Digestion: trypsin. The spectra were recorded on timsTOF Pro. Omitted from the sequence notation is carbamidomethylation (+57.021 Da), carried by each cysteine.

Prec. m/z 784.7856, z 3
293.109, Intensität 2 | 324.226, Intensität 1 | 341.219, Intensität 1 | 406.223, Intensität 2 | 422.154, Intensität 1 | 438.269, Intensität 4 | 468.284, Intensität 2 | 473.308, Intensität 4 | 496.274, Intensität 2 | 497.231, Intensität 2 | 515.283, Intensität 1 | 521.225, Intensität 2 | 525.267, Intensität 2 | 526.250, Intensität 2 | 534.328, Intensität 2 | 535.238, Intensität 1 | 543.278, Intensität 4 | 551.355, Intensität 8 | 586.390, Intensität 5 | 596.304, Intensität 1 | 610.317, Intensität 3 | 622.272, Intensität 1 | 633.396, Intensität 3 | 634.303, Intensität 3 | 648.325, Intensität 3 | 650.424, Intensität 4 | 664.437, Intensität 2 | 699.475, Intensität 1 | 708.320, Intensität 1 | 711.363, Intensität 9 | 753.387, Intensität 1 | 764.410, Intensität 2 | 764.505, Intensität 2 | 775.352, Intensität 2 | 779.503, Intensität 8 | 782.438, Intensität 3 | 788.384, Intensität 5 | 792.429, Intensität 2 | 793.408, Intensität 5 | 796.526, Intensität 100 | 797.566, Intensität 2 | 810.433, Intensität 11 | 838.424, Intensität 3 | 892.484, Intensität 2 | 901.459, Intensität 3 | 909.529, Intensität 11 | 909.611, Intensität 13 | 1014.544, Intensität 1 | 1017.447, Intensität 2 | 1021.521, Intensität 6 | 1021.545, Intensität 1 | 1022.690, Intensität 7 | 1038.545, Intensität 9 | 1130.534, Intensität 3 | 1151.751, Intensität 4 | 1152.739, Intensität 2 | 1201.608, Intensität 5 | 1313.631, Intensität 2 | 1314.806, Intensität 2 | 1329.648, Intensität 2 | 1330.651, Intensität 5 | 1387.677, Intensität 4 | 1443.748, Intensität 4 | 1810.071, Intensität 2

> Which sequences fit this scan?
SLIDNPAVVEYELLPIINLVK
ID confidence: very strong, 99%

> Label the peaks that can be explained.
y_4 (473.308), y_5 (586.390), y_6 (699.475), y_7 (796.526), y_8 (909.611), y_9 (1022.690), y_11 (1314.806), y_16 (1810.071), b_5 (543.278), b_7 (711.363), b_8 (810.433), b_10 (1038.545), b_11 (1201.608), b_12 (1330.651), b_13 (1443.748), y_7-NH3 (779.503), b_5-H2O (525.267), b_5-NH3 (526.250), b_8-H2O (792.429), b_8-NH3 (793.408), b_9-NH3 (892.484), b_10-NH3 (1021.521), b_12-NH3 (1313.631), a_5 (515.283), a_8 (782.438), internal-LLP (324.226), internal-IIN (341.219), internal-EYE (422.154), internal-PIIN (438.269), internal-PAVVE (496.274), internal-VEYE (521.225), internal-EYEL (535.238), internal-PIINL (551.355), internal-PIINLV (650.424)

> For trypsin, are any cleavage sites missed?
No missed cleavages.

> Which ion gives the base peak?
m/z 796.526: y_7, the last 7 residues (PIINLVK), charge 1+.

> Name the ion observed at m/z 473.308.
m/z 473.308, ion y_4, the last 4 residues (NLVK), charge 1+.